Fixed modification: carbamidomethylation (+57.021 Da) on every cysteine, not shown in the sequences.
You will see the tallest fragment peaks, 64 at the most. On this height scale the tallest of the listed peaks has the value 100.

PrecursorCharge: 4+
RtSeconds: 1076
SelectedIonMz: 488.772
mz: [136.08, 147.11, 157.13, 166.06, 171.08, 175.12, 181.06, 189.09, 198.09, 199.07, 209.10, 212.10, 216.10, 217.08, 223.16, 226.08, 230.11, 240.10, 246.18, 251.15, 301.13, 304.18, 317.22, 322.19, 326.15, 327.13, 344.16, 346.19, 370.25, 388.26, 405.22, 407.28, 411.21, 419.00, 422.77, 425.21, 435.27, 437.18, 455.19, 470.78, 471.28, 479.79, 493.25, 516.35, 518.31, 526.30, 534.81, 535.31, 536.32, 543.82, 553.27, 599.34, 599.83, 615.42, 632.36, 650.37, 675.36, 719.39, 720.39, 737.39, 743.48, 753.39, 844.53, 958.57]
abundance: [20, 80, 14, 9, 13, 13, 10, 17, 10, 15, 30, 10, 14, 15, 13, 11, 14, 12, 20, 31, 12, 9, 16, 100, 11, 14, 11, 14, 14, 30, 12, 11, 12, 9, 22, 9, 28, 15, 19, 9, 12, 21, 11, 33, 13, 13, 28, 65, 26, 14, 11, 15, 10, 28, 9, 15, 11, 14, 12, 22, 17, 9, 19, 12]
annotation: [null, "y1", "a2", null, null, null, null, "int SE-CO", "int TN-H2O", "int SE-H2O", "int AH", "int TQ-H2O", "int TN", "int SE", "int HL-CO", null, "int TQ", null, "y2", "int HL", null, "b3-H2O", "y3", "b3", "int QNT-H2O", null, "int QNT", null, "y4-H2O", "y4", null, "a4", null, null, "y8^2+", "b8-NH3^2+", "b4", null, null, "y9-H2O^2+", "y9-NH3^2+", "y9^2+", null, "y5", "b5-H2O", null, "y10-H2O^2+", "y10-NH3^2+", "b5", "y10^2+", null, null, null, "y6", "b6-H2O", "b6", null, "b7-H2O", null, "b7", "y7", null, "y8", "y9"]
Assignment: LAHLTNSEQNTQVKAAVK
Est. probability: 99%
Also possible: -
Formula: C83H142N26O28

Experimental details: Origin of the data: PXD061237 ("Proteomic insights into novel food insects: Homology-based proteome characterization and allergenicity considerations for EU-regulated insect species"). Conditions of this sample: material: dried whole insect powder. Protein digestion was performed with trypsin. For these measurements the instrument was Q Exactive HF.